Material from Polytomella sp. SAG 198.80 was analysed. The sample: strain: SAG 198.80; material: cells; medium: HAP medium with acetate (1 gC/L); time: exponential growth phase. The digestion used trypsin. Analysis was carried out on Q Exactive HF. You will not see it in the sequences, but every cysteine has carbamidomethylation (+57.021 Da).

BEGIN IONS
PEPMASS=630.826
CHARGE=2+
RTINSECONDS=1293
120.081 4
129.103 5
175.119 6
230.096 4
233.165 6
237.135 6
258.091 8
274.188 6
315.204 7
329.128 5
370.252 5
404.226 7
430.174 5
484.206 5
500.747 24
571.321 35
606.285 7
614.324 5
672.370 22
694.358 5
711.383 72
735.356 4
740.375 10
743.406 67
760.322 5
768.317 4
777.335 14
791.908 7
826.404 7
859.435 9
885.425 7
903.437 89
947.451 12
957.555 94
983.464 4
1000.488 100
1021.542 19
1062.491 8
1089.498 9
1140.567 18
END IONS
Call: IFPCATPAEVR
Match confidence: 0.99
Not ruled out: none
Mods: only the fixed ones; Formula: C56H89N15O16S; Theoretical neutral mass: 1259.6332 Da; Matched intensity: 53%; From protein: sulfate adenylyltransferase (PPAR00522_LOCUS951, A0A7S0UMV0); Location: 215-225; Precursor neutral mass: 1259.637 Da; Residues the ladder does not order: I1-F2, P7-E9
Matched peaks: 175.119 [y(1)], 274.188 [y(2)], 571.321 [y(5)], 672.370 [y(6)], 743.406 [y(7)], 903.437 [y(8)], 1000.488 [y(9)], 500.747 [y(9)^2+], 885.425 [y(8)-H2O], 983.464 [y(9)-NH3], 233.165 [a(2)], 230.096 [int PC-CO], 258.091 [int PC], 329.128 [int PCA], 430.174 [int PCAT], 120.081 [imm F]